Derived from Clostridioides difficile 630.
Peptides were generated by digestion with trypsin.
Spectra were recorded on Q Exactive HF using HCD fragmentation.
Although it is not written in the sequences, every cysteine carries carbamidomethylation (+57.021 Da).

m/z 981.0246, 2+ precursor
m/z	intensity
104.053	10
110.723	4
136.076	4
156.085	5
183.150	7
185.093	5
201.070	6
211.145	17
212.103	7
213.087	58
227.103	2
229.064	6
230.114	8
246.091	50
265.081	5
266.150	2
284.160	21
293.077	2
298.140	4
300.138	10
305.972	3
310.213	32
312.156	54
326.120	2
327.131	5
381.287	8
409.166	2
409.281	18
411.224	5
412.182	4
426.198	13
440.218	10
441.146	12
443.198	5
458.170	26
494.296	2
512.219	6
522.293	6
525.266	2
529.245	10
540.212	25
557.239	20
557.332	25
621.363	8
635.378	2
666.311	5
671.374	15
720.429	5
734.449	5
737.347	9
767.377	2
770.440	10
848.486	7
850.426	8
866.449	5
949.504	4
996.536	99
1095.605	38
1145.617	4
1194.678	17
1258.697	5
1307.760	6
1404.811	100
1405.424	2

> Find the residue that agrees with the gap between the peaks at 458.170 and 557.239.
The gap amounts to 99.069; the matching residue is valine (V) at residue mass 99.068.

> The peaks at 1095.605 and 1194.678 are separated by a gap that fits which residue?
The two peaks differ by 99.073; this matches valine (V), residue mass 99.068.

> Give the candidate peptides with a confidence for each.
MNPDVPLVVPEVNPEAIK (confident)

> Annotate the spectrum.
557.332 [y_5], 671.374 [y_6], 770.440 [y_7], 996.536 [y_9], 1095.605 [y_10], 1194.678 [y_11], 1307.760 [y_12], 1404.811 [y_13], 246.091 [b_2], 458.170 [b_4], 557.239 [b_5], 767.377 [b_7], 866.449 [b_8], 229.064 [b_2-NH3], 326.120 [b_3-NH3], 441.146 [b_4-NH3], 540.212 [b_5-NH3], 529.245 [a_5], 183.150 [PL-CO internal], 185.093 [PD-CO internal], 211.145 [PL internal], 212.103 [NP internal], 213.087 [PD internal], 227.103 [PE internal], 298.140 [PEA internal], 310.213 [VPL internal], 312.156 [PDV internal], 327.131 [NPD internal], 409.281 [VPLV internal], 411.224 [PEAI internal], 412.182 [NPEA internal], 426.198 [NPDV internal], 440.218 [PEVN internal], 522.293 [PDVPL internal], 621.363 [PDVPLV internal], 635.378 [PLVVPE internal], 666.311 [PEVNPE internal], 104.053 [imm(M)]

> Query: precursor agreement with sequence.
Computed m/z 981.0243, giving +0.4 ppm error.